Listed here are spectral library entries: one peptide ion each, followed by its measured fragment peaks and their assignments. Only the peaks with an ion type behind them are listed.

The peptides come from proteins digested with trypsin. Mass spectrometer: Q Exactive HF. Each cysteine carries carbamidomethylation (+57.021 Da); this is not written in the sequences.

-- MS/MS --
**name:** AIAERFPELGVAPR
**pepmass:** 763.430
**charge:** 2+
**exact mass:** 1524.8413
157.134 : 31 = a2
175.119 : 100 = y1
185.128 : 29 = b2
255.145 : 43 = y2-NH3
272.172 : 32 = y2
541.306 : 8 = b5
571.328 : 45 = y10++
612.380 : 51 = y6
838.477 : 67 = y8
914.470 : 34 = b8
985.544 : 40 = y9
1254.686 : 46 = b12
Assignment confidence: 99%

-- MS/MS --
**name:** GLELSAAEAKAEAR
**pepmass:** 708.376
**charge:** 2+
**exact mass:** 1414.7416
143.118 : 52 = a2
171.112 : 76 = b2
175.118 : 100 = y1
201.122 : 17 = internal LS
246.156 : 38 = y2
300.153 : 47 = b3
645.367 : 8 = y6
774.408 : 33 = y7
845.443 : 64 = y8
916.480 : 45 = y9
1003.516 : 99 = y10
1116.598 : 16 = y11
Assignment confidence: 99%